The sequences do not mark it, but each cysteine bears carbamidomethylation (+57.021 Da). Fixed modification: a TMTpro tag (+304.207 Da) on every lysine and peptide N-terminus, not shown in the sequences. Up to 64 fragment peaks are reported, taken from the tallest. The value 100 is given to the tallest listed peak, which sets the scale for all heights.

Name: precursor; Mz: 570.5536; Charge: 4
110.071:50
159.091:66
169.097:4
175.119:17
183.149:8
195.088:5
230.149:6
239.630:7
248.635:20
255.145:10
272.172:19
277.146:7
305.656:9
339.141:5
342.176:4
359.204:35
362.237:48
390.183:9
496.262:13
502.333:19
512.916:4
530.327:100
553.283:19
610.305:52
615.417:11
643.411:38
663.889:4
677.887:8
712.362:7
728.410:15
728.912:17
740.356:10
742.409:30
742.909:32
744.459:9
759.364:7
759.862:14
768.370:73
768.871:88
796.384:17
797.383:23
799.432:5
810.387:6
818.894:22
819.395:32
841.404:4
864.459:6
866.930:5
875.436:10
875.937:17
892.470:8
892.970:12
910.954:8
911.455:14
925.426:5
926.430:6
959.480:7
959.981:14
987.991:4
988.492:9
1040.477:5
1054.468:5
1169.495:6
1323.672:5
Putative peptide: GPALTPIRDEEWGGHSPR
Conf.: 99%
Modifications: only the fixed ones | Formula: C94[13C]7H156N28[15N]2O30 | Theoretical neutral mass: 2278.1779 Da | Bonds covered: 15 of 17 | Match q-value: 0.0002 | Protein: Lipolysis-stimulated lipoprotein receptor (LSR, Q86X29) | Residues: 449-466 | Order not fixed by the main ion series: P6-R8
Assignments: 110.071 -> imm H; 159.091 -> imm W; 169.097 -> int PA; 175.119 -> y1; 195.088 -> int GH; 239.630 -> y4-H2O++; 248.635 -> y4++; 255.145 -> y2-NH3; 272.172 -> y2; 277.146 -> y5++; 305.656 -> y6++; 339.141 -> int GGHS; 342.176 -> y3-NH3; 359.204 -> y3; 362.237 -> b1; 390.183 -> y7-NH3++; 496.262 -> y4; 502.333 -> a3; 530.327 -> b3; 553.283 -> y5; 610.305 -> y6; 615.417 -> a4; 643.411 -> b4; 677.887 -> b10++; 740.356 -> int PIRDEE; 742.409 -> b11++; 742.909 -> b11++ 13C; 744.459 -> b5; 759.364 -> y13-H2O++; 759.862 -> y13-NH3++; 768.370 -> y13++; 768.871 -> y13++ 13C; 796.384 -> y7; 810.387 -> y14-NH3++; 818.894 -> y14++; 819.395 -> y14++ 13C; 866.930 -> y15-NH3++; 875.436 -> y15++; 875.937 -> y15++ 13C; 892.470 -> b14++; 892.970 -> b14++ 13C; 910.954 -> y16++; 911.455 -> y16++ 13C; 925.426 -> y8; 926.430 -> y8 13C; 959.480 -> y17++; 959.981 -> y17++ 13C; 1054.468 -> y9; 1169.495 -> y10

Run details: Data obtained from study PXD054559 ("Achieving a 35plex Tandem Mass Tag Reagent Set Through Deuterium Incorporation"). Derived from Homo sapiens. The sample: material: cells. For digestion, trypsin was used. How were the ions fragmented? By HCD.